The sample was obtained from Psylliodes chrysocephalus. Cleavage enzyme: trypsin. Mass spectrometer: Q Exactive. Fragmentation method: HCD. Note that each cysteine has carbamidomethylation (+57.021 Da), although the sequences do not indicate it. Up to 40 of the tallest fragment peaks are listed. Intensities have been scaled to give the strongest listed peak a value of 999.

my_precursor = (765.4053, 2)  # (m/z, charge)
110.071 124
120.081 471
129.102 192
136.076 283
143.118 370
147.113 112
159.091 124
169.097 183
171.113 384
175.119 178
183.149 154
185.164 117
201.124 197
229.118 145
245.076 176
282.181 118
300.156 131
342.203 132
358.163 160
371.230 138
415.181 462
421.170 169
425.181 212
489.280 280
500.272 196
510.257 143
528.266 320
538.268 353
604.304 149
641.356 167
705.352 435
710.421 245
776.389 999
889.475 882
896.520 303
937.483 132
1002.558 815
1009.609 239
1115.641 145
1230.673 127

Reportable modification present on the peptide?
None to report.

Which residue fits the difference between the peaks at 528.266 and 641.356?
That is a gap of 113.090, so it matches leucine or isoleucine (L/I) (residue mass 113.084).

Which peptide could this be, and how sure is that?
1. GLEDILLATDSLNR 90%

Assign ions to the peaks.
[(776.389, "y7"), (889.475, "y8"), (1002.558, "y9"), (415.181, "b4"), (705.352, "y6"), (171.113, "b2"), (143.118, "a2"), (528.266, "b5"), (489.280, "y4"), (201.124, "int SL"), (500.272, "a5"), (175.119, "y1"), (245.076, "int ED"), (641.356, "b6"), (358.163, "int LED"), (604.304, "y5"), (229.118, "int DI"), (1115.641, "y10"), (510.257, "b5-18"), (342.203, "int DIL"), (300.156, "b3"), (1230.673, "y11")]

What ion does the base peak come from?
m/z 776.389 is identified as y7, representing the last 7 residues (ATDSLNR), charge 1+.

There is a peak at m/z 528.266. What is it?
At m/z 528.266: b5, corresponding to the first 5 residues (GLEDI), charge 1+.

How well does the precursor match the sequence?
The deviation from the calculated m/z of 765.4121 is -8.9 ppm.